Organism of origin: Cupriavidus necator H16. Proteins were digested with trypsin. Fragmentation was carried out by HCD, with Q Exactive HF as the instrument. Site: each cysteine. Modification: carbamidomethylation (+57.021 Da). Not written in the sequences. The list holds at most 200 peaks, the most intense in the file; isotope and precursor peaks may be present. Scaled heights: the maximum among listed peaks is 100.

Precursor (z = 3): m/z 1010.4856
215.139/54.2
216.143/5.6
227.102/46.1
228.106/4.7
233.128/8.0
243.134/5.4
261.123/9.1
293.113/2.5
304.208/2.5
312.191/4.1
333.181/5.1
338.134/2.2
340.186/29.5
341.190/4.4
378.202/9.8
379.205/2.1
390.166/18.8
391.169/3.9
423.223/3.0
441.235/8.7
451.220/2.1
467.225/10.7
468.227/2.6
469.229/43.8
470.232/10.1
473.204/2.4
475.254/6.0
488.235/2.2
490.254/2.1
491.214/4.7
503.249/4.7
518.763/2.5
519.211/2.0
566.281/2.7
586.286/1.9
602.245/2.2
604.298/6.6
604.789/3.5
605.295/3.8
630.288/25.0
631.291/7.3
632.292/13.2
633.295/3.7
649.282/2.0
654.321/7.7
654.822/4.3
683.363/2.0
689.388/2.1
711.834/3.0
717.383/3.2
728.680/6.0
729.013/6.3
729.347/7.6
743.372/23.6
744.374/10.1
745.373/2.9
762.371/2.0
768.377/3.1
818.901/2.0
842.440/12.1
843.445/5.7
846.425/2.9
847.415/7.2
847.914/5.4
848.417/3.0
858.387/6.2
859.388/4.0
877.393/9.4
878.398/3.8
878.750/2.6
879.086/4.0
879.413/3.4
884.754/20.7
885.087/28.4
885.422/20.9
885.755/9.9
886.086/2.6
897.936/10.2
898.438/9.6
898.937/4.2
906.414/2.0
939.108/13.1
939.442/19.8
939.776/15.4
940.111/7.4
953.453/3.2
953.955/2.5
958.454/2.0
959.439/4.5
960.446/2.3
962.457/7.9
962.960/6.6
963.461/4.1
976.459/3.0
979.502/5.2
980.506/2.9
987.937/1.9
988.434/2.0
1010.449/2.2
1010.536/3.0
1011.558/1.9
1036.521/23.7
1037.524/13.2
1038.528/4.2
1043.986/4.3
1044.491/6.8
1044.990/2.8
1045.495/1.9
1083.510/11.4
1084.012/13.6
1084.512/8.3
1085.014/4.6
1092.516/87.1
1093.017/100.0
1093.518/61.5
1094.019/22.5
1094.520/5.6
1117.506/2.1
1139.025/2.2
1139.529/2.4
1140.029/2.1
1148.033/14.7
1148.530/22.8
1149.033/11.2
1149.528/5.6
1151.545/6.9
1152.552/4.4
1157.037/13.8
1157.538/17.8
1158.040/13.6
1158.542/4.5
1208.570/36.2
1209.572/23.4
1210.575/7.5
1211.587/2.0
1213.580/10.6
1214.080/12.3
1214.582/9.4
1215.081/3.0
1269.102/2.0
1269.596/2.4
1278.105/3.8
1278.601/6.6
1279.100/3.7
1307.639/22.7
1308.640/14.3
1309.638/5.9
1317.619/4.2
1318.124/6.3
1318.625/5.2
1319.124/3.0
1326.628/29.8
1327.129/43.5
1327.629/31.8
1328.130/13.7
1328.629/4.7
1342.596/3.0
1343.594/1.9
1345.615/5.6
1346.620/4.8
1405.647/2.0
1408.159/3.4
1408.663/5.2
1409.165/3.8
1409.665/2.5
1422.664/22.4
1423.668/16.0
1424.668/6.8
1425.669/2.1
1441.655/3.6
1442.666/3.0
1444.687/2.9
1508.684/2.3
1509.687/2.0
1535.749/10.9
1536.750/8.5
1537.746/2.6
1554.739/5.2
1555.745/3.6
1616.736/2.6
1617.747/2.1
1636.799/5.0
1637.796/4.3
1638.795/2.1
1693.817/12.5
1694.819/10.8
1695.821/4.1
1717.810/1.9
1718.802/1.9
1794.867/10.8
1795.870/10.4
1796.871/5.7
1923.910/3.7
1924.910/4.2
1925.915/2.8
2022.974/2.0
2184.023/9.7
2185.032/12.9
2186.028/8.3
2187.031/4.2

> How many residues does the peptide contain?
It has 26 residues.

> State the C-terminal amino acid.
R, that is, arginine.

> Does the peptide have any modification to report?
Negative.

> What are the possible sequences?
{"TLYPEIEPYETGTLDVGDGHVIYYER": "99%"}

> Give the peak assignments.
| m/z | ion |
|---|---|
| 1093.017 | y19^2+i |
| 1092.516 | y19^2 |
| 1093.518 | y19^2+2i |
| 215.139 | b2 |
| 227.102 | PE internal |
| 469.229 | PEIE internal |
| 1327.129 | y23^2+i |
| 1208.570 | y10 |
| 1327.629 | y23^2+2i |
| 1326.628 | y23^2 |
| 340.186 | PEI internal |
| 885.087 | y23^3+i |
| 630.288 | y4 |
| 1036.521 | y8 |
| 743.372 | y5 |
| 1209.572 | y10+i |
| 1148.530 | y20-NH3^2 |
| 1307.639 | y11 |
| 1094.019 | y19^2+3i |
| 1422.664 | y12 |
| 885.422 | y23^3+2i |
| 884.754 | y23^3 |
| 939.442 | y24^3+i |
| 390.166 | YPE internal |
| 1157.538 | y20^2+i |
| 1423.668 | y12+i |
| 939.776 | y24^3+2i |
| 1148.033 | y20-H2O^2 |
| 1308.640 | y11+i |
| 1157.037 | y20^2 |
| 1328.130 | y23^2+3i |
| 1158.040 | y20^2+2i |
| 1084.012 | y19-H2O^2+i |
| 1037.524 | y8+i |
| 939.108 | y24^3 |
| 2185.032 | y19+i |
| 1693.817 | y15 |
| 1214.080 | y21^2+i |
| 842.440 | y6 |
| 1083.510 | y19-H2O^2 |
| 1149.033 | y20-NH3^2+i |
| 1535.749 | y13 |
| 1794.867 | y16 |
| 1694.819 | y15+i |
| 467.225 | y3 |
| 1213.580 | y21^2 |
| 1795.870 | y16+i |
| 897.936 | y16^2 |
| 470.232 | PEIE internal+i |
| 744.374 | y5+i |
| 885.755 | y23^3+3i |
| 378.202 | b3 |
| 2184.023 | y19 |
| 898.438 | y16^2+i |
| 1214.582 | y21^2+2i |
| 261.123 | YP internal |
| 1536.750 | y13+i |
| 2186.028 | y19+2i |
| 1084.512 | y19-H2O^2+2i |
| 233.128 | YP-CO internal |
| 962.457 | y17^2 |
| 654.321 | y11^2 |
| 729.347 | PEIEPY internal |
| 1210.575 | y10+2i |
| 940.111 | y24^3+3i |
| 631.291 | y4+i |
| 847.415 | y15^2 |
| 1151.545 | y9 |
| 1424.668 | y12+2i |
| 1044.491 | y18^2+i |
| 962.960 | y17^2+i |
| 1278.601 | y22^2+i |
| 604.298 | b5 |
| 1318.124 | y23-H2O^2+i |
| 475.254 | b4 |
| 1309.638 | y11+2i |
| 1796.871 | y16+2i |
| 843.445 | y6+i |
| 1149.528 | y20-NH3^2+2i |
| 216.143 | b2+i |
| 847.914 | y15^2+i |
| 243.134 | EI internal |
| 1318.625 | y23-H2O^2+2i |
| 979.502 | y7 |
| 1408.663 | y24^2+i |
| 1636.799 | y14 |
| 491.214 | PYET internal |
| 228.106 | PE internal+i |
| 503.249 | LYPE internal |
| 1085.014 | y19-H2O^2+3i |
| 1158.542 | y20^2+3i |
| 1152.552 | y9+i |
| 341.190 | PEI internal+i |
| 1043.986 | y18^2 |
| 654.822 | y11^2+i |
| 1637.796 | y14+i |
| 1317.619 | y23-H2O^2 |
| 898.937 | y16^2+2i |
| 1038.528 | y8+2i |
| 1924.910 | y17+i |
| 2187.031 | y19+3i |
| 963.461 | y17^2+2i |
| 1695.821 | y15+2i |
| 391.169 | YPE internal+i |
| 1278.105 | y22^2 |
| 1409.165 | y24^2+2i |
| 605.295 | y10^2+i |
| 1279.100 | y22^2+2i |
| 1923.910 | y17 |
| 604.789 | y10^2 |
| 1408.159 | y24^2 |
| 953.453 | y17-H2O^2 |
| 717.383 | b6 |
| 768.377 | y13^2 |
| 1215.081 | y21^2+3i |
| 711.834 | y12^2 |
| 848.417 | y15^2+2i |
| 1319.124 | y23-H2O^2+3i |
| 846.425 | b7 |
| 980.506 | y7+i |
| 745.373 | y5+2i |
| 1925.915 | y17+2i |
| 1044.990 | y18^2+2i |
| 566.281 | PEIEP internal |
| 468.227 | y3+i |
| 1537.746 | y13+2i |
| 953.955 | y17-H2O^2+i |
| 1409.665 | y24^2+3i |
| 293.113 | YE internal |
| 518.763 | y8^2 |
| 1269.596 | y22-H2O^2+i |
| 1638.795 | y14+2i |
| 379.205 | b3+i |
| 490.254 | y7^2 |
| 689.388 | a6 |
| 1425.669 | y12+3i |
| 649.282 | PYETGT internal |
| 818.901 | y14^2 |
| 1269.102 | y22-H2O^2 |
| 519.211 | EPYE internal |
| 1405.647 | y12-NH3 |
| 1211.587 | y10+3i |
| 1045.495 | y18^2+3i |
| 586.286 | b5-H2O |